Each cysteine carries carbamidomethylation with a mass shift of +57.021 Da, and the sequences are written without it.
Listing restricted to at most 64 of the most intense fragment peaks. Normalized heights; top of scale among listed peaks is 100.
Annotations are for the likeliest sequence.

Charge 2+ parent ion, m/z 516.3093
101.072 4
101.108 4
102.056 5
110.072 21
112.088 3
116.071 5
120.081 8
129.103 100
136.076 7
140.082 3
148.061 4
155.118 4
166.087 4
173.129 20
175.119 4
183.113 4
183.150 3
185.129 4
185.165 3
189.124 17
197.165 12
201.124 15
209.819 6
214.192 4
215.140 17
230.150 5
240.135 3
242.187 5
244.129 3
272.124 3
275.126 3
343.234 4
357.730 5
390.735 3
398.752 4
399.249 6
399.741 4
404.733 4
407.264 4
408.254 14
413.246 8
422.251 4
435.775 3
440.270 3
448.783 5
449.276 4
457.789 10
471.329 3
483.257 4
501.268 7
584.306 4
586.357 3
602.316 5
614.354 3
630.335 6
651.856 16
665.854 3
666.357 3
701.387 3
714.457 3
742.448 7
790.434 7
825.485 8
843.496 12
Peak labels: 101.108 a1, 189.124 y2, 214.192 a2, 242.187 b2, 343.234 b3, 413.246 b8-H2O^2+, 422.251 b8^2+, 471.329 b4, 586.357 b5, 714.457 a7, 742.448 b7, 790.434 y8, 825.485 b8-H2O, 843.496 b8
Likeliest peptide: KITKDGVTVA 99%
Molecular formula: C45H82N12O15 | Theoretical neutral mass: 1030.6023 Da | Matched intensity: 18% | Observed mass: 1030.604 Da | Order not shown by the fragments: K1-I2, G6-V7, V9-A10

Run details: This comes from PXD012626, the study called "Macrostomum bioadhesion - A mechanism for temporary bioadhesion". The sample was taken from Macrostomum lignano. Sample conditions: strain: DV1; material: tail tissue; extract: deglycosylated. Enzymatic digestion was performed using Lys-N. Measured on Q Exactive (HCD).